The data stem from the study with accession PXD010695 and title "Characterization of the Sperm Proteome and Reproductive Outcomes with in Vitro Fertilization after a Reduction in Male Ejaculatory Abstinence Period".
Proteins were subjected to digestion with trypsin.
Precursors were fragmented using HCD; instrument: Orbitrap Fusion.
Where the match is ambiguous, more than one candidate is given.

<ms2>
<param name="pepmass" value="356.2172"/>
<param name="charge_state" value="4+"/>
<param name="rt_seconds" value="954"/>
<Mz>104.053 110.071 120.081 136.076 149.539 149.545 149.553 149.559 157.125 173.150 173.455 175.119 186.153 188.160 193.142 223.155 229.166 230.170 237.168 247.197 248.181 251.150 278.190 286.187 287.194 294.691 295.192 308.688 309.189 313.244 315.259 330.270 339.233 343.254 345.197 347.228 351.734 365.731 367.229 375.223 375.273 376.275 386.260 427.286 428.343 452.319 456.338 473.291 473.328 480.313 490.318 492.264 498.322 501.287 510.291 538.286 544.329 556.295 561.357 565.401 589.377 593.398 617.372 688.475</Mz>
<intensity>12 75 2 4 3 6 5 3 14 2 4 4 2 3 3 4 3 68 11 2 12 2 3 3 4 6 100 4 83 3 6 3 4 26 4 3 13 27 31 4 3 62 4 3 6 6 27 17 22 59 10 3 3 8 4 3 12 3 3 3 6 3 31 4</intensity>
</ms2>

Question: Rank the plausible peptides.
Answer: [+229.1629]-HLHLMANK[+229.1629], almost certain, 99%

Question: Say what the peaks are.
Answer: 376.275 [y1] | 490.318 [y2] | 561.357 [y3] | 367.229 [b1] | 480.313 [b2] | 617.372 [b3] | 309.189 [b3²⁺] | 365.731 [b4²⁺] | 473.291 [y2-NH3] | 544.329 [y3-NH3] | 339.233 [a1] | 452.319 [a2] | 589.377 [a3] | 223.155 [int. LH-CO] | 251.150 [int. LH] | 104.053 [imm M] | 110.071 [imm H] | 230.170 [intact tag]

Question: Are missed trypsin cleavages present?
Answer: Missed sites: 0.

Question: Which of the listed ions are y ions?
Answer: y1, y2 and y3.

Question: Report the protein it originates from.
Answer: Threonine synthase-like 1 (THNSL1, Q8IYQ7), residues 575 to 582.

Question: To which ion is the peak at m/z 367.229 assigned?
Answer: m/z 367.229: b1, the first residue (H), charge 1+.